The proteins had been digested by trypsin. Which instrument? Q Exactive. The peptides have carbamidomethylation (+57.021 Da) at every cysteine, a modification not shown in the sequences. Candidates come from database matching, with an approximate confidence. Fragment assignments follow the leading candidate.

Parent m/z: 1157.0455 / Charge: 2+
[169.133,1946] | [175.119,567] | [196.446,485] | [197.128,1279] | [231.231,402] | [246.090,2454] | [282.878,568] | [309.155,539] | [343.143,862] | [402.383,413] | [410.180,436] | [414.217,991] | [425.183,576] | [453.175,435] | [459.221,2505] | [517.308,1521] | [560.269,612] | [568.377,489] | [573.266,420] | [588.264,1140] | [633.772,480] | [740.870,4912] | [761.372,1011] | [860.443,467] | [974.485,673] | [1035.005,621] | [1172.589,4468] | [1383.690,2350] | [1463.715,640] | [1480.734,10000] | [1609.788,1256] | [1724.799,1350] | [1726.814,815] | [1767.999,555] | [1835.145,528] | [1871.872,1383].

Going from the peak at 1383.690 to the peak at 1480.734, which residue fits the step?
The gap amounts to 97.044; the matching residue is proline (P) at residue mass 97.053.

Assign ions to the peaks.
175.119: y1; 517.308: y4; 761.372: y6; 860.443: y7; 974.485: y8; 1172.589: y10; 1383.690: y12; 1480.734: y13; 740.870: y13^2; 1609.788: y14; 1724.799: y15; 1871.872: y16; 246.090: b2; 343.143: b3; 1463.715: y13-NH3; 425.183: b4-NH3; 169.133: internal PV-CO; 197.128: internal PV; 309.155: internal PPN; 459.221: internal PVFD; 588.264: internal PVFDE

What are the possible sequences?
MNPVFDEPPNPTNVEDTLQR (0.99)

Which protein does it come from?
Tropomodulin 2 (TMOD3, A0A671XXZ7), residues 168 to 187.

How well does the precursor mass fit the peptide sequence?
A theoretical m/z of 1157.0444 puts the error at +0.9 ppm.